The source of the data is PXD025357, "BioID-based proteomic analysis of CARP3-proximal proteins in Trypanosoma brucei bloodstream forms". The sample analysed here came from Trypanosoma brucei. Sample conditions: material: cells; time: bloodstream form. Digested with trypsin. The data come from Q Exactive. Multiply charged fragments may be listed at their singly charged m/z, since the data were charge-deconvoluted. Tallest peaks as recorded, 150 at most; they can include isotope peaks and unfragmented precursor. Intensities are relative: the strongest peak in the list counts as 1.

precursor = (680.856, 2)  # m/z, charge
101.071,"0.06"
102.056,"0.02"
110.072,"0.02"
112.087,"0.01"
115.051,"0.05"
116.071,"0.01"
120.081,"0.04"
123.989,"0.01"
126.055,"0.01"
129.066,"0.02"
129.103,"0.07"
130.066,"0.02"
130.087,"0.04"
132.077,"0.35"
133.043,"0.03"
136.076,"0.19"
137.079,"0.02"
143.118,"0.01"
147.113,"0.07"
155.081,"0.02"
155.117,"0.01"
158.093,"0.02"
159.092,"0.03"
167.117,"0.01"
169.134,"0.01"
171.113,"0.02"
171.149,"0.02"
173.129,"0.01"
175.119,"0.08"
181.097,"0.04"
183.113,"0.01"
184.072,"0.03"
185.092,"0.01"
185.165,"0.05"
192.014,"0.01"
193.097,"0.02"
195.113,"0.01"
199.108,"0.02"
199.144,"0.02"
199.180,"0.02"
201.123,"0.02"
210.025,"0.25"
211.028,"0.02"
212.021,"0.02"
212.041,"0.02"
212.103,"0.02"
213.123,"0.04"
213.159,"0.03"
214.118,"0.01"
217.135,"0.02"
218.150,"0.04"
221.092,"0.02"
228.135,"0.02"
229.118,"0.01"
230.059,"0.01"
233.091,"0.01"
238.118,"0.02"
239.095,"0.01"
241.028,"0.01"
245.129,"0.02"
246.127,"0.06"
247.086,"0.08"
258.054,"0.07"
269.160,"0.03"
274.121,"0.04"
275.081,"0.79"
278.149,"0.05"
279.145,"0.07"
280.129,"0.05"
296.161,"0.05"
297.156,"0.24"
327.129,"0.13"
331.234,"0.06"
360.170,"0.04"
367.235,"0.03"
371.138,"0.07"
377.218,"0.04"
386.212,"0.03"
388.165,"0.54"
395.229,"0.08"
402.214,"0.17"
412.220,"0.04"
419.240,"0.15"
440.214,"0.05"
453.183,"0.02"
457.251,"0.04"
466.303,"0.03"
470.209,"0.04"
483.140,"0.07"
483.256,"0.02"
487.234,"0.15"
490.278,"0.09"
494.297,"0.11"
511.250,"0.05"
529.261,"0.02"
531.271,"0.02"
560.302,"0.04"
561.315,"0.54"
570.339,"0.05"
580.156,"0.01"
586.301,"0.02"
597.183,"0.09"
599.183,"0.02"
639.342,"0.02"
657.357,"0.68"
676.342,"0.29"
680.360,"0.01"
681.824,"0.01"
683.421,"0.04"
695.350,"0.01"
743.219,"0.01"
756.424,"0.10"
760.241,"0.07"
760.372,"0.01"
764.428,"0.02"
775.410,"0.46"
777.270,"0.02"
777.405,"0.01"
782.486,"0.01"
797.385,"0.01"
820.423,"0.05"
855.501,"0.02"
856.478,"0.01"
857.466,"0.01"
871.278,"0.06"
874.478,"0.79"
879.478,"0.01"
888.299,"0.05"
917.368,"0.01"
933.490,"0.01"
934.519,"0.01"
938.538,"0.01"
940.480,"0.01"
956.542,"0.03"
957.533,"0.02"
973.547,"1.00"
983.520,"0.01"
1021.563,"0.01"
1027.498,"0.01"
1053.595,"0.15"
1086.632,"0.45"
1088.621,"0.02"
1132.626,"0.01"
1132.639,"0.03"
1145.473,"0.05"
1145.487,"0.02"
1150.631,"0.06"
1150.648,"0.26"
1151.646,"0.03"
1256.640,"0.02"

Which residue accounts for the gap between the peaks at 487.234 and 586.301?
The spacing comes out at 99.067. That corresponds to valine (V), residue mass 99.068.

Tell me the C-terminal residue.
R, arginine.

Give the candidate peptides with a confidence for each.
NC[+57.0215]IVVVDAAPFR
Certainty: 99%
Alternative assignments: none close

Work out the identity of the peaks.
175.119: y1
419.240: y3
490.278: y4
561.315: y5
676.342: y6
775.410: y7
874.478: y8
973.547: y9
1086.632: y10
275.081: b2
388.165: b3
487.234: b4
586.301: b5
158.093: y1-NH3
402.214: y3-NH3
258.054: b2-NH3
371.138: b3-NH3
470.209: b4-NH3
247.086: a2
360.170: a3
171.149: internal VV-CO
185.165: internal IV-CO
199.144: internal VV
213.159: internal IV
217.135: internal PF-CO
245.129: internal PF
246.127: internal C[+57.0215]I-CO
274.121: internal C[+57.0215]I
112.087: imm R-NH3
120.081: imm F
133.043: imm C(cam)

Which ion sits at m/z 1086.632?
It is y10 at m/z 1086.632: the last 10 residues (IVVVDAAPFR), charge 1+.

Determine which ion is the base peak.
The peak at m/z 973.547 comes from y9, that is, the last 9 residues (VVVDAAPFR), charge 1+.